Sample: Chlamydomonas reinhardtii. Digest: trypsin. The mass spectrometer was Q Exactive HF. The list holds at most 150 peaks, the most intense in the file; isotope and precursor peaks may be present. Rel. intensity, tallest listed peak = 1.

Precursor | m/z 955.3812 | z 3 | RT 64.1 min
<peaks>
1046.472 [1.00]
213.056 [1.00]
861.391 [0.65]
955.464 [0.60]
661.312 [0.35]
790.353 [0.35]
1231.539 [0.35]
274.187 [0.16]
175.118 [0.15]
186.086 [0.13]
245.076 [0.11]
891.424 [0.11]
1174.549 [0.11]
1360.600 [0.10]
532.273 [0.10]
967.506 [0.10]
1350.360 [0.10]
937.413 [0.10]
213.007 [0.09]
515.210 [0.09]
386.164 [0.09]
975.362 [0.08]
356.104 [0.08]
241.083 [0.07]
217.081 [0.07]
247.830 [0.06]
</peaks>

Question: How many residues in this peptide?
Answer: 26 residues.

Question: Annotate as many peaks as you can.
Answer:
m/z 175.118: y1 +R
m/z 274.187: y2 +V
m/z 532.273: y4 +EE
m/z 661.312: y5 +E
m/z 790.353: y6 +E
m/z 861.391: y7 +A
m/z 1046.472: y9 +GQ
m/z 1174.549: y10 +Q
m/z 1231.539: y11 +G
m/z 1360.600: y12 +E
m/z 386.164: b4
m/z 515.210: b5 +E
m/z 975.362: b9
m/z 186.086: GQ internal
m/z 217.081: ES internal
m/z 245.076: ED internal

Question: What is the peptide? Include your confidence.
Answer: AGQEEESEDGVEDEEGQGQAEEEEVR
Confidence in the match: almost certain, 99%